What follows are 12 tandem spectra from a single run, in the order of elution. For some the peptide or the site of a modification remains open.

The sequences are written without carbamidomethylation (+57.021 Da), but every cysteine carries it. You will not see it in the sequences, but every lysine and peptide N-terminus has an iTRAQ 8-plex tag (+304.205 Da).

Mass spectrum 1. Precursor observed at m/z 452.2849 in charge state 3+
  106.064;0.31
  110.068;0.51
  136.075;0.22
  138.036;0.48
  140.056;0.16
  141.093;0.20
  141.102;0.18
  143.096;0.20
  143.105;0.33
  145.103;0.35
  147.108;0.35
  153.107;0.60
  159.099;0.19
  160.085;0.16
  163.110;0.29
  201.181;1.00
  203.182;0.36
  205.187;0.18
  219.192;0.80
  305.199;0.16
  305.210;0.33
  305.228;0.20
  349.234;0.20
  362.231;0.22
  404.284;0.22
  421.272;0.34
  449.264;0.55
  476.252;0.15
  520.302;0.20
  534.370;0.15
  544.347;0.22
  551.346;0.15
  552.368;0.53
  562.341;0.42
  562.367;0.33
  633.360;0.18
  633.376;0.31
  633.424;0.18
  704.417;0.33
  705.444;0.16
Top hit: GSLAAVTK - high, 85%
Calculated mass: 1353.8441 Da | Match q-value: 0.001
Fragment assignments: 305.210 whole tag, 362.231 b1, 421.272 a2, 449.264 b2, 544.347 b3-H2O, 552.368 y2, 562.341 b3, 633.376 b4, 633.424 y3-H2O, 704.417 b5, 705.444 y4-NH3

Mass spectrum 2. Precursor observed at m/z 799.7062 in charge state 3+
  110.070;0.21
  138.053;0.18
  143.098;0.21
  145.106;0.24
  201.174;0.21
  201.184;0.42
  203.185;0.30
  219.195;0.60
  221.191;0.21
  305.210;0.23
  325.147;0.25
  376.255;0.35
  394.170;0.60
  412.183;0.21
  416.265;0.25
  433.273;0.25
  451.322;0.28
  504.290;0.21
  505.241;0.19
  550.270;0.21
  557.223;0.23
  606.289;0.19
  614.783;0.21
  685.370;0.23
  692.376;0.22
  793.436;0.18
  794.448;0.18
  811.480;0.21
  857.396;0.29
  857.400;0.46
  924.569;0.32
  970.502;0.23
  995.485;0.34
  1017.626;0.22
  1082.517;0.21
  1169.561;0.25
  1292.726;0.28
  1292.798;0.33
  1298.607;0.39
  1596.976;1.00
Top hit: no confident match

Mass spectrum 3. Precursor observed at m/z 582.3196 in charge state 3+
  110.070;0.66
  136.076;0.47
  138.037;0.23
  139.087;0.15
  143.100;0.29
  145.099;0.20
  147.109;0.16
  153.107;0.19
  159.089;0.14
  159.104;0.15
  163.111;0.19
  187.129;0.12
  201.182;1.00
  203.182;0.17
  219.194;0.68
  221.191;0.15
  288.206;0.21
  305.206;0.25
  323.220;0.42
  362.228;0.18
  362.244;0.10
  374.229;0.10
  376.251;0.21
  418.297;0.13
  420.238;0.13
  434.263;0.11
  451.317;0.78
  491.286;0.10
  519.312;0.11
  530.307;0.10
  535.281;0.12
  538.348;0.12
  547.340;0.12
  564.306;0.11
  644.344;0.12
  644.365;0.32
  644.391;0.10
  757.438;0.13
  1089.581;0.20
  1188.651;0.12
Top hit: GPANISGDFMK - moderate, 70%
Fragment assignments: 362.228 b1, 451.317 y1, 644.365 b4, 757.438 b5

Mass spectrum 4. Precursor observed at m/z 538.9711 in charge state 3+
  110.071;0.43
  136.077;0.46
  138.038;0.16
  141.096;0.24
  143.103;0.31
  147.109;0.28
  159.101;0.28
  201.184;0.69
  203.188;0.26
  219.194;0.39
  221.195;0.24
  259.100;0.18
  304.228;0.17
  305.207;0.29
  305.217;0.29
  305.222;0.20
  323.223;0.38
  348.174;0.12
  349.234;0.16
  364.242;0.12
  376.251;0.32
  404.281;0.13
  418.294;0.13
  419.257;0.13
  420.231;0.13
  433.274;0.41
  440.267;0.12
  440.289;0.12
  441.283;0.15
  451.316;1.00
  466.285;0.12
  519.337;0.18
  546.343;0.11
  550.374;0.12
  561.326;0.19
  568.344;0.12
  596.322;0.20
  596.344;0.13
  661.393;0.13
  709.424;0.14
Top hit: unidentified

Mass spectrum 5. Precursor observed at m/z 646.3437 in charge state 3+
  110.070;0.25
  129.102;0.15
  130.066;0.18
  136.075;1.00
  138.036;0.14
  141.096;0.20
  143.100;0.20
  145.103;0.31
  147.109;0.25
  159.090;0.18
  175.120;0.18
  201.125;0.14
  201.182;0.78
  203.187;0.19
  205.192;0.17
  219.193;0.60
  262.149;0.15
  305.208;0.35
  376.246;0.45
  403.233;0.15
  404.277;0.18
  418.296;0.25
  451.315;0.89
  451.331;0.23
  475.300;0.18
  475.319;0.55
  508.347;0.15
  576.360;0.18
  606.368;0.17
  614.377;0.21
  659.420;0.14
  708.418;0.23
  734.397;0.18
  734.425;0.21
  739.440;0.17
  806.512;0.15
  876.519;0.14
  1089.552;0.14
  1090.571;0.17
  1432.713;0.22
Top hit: IASYYEEYYK - moderate, 70%
Fragment assignments: 136.075 Imm-Y, 305.208 whole tag, 418.296 b1, 451.315 y1, 576.360 b3, 614.377 y2

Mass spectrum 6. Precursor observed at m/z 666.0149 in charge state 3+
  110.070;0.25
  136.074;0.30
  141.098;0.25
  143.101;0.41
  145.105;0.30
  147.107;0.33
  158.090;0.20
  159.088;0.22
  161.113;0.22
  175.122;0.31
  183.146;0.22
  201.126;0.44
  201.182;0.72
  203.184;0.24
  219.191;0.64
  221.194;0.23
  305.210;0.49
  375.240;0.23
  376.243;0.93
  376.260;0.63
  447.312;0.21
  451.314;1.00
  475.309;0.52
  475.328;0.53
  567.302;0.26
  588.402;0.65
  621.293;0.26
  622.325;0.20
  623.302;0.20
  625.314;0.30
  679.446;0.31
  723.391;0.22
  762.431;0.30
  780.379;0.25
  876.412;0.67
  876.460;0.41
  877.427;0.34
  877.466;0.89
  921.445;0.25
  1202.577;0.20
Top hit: no confident match

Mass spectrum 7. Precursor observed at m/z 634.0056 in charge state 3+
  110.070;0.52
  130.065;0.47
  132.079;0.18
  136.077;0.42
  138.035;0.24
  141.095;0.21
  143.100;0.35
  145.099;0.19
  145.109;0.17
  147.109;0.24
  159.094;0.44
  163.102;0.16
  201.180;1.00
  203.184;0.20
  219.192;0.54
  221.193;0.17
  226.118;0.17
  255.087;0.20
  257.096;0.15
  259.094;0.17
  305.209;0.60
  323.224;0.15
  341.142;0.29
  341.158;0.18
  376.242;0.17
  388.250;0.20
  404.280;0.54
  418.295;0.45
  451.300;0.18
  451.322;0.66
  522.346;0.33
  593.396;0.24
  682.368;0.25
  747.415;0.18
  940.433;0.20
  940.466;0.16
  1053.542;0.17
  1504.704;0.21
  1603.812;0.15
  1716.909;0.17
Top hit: IVDDWTDWNK - low, 45%
Fragment assignments: 159.094 Imm-W, 418.295 b1, 451.322 y1, 747.415 b4

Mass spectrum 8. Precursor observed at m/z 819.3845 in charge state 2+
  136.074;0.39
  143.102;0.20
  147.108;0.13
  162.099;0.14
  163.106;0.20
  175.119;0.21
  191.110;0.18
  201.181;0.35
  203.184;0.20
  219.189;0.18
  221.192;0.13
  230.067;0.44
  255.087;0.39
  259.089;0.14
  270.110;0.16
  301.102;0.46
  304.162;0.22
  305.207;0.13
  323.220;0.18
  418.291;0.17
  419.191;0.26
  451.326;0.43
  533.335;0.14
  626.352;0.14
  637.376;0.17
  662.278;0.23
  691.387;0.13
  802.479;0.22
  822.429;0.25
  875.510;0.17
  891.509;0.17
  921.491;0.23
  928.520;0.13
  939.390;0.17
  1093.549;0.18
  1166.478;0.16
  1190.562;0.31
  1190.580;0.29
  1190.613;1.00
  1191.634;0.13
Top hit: no confident match

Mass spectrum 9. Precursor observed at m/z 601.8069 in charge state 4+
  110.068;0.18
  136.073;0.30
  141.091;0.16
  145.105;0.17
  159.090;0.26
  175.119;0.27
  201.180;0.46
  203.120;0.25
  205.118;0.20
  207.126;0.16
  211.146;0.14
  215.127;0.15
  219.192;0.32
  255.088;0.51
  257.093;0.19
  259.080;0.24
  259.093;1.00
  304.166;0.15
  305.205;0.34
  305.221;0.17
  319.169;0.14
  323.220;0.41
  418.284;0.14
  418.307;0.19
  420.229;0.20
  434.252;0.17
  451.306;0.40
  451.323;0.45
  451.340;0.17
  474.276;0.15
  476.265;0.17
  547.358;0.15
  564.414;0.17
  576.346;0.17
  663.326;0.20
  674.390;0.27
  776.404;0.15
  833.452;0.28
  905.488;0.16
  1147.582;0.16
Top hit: EEGDPREGSAGGGGRTILADR - low, 60%
Fragment assignments: 175.119 y1, 434.252 b1, 474.276 y4

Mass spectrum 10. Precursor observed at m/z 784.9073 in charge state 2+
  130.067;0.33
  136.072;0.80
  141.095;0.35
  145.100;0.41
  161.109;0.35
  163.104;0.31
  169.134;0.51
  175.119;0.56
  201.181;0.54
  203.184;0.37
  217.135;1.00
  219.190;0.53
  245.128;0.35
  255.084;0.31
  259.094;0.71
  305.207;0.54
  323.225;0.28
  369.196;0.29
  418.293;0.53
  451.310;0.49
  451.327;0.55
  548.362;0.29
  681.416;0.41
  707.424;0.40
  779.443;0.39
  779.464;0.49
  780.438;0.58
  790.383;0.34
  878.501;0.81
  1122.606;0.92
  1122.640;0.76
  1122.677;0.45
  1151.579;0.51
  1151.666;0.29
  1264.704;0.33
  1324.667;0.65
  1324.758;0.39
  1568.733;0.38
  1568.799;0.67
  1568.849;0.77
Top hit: not identified

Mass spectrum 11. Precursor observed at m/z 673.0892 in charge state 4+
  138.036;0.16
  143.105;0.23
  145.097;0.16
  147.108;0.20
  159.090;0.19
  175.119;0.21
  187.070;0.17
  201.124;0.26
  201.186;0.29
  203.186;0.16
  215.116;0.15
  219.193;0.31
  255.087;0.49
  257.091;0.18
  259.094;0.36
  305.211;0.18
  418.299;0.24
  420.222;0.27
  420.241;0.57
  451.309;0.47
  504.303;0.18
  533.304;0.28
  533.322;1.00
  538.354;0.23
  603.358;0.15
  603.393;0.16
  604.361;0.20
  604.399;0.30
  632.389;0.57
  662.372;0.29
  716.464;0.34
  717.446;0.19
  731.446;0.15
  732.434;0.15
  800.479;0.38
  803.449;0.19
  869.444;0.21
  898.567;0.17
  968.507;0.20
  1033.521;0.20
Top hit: LDEMATSQLQNWVEEVLSHR - low, 55%
Fragment assignments: 159.090 Imm-W, 175.119 y1, 305.211 whole tag, 418.299 b1, 533.322 b2, 662.372 b3, 869.444 y7, 968.507 y8

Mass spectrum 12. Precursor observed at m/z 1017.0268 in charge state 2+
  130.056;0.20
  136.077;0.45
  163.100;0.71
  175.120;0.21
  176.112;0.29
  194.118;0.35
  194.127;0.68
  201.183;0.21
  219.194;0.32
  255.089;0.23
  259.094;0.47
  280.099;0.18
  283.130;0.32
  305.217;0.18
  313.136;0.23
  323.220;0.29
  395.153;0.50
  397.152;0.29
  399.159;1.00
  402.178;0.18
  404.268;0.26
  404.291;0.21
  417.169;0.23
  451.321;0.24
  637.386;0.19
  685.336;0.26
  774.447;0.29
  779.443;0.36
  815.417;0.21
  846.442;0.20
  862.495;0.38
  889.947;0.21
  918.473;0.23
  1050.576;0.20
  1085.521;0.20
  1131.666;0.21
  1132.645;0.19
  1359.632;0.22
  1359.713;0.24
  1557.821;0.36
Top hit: unknown

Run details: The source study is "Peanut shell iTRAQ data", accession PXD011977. Sample origin: Arachis hypogaea. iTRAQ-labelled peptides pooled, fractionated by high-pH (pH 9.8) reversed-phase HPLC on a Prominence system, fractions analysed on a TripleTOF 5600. The sample: run type: fraction series; material: shell; extract: high-pH reversed-phase peptide fraction; itraq channels: mixed treatment conditions. Protein cleavage by trypsin. MS used: TripleTOF 5600.